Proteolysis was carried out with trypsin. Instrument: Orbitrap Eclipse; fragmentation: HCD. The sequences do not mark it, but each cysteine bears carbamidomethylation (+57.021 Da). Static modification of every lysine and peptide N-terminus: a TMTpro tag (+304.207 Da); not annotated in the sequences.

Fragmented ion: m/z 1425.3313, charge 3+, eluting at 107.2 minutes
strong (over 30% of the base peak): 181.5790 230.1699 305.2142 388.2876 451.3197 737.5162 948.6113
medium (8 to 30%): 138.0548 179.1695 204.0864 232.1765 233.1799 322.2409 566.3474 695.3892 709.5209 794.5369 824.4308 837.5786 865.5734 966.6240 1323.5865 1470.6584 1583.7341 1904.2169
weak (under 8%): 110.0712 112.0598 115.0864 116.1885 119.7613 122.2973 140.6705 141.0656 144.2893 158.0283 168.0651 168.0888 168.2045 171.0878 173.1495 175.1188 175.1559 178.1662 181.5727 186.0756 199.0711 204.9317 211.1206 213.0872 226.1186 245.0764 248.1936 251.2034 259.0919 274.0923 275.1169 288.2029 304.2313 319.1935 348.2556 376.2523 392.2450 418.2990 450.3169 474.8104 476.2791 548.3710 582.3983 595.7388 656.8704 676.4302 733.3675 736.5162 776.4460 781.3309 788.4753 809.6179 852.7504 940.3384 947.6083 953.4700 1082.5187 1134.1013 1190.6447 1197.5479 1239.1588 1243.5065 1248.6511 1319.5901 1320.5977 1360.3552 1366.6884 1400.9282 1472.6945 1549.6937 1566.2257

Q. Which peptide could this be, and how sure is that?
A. KGAT[+79.9663]PAEDDEDKDIDLFGS[+79.9663]DEEEEDK, 0.99

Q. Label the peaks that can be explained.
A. 305.2142: whole tag | 451.3197: y1 | 474.8104: b4-H3PO4^2 | 566.3474: y2 | 695.3892: y3 | 709.5209: a1 | 737.5162: b1 | 776.4460: DKDI internal | 794.5369: b2 | 824.4308: y4 | 837.5786: a3 | 865.5734: b3 | 948.6113: b4-H3PO4 | 953.4700: y5 | 1082.5187: y6 | 1134.1013: b13-H3PO4^2 | 1190.6447: b14-H3PO4^2 | 1197.5479: y7 | 1323.5865: y9-H3PO4 | 1470.6584: y10-H3PO4 | 1583.7341: y11-H3PO4

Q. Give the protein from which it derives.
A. Elongation factor 1-delta (Eef1d, P57776), residues 144 to 169.

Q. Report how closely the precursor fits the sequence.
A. The deviation from the calculated m/z of 1425.3363 is -3.5 ppm.

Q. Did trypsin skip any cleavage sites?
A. Total missed: 2 (after K1 and K12).

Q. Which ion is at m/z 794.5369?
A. That's b2 at m/z 794.5369, in other words the first 2 residues (KG), charge 1+.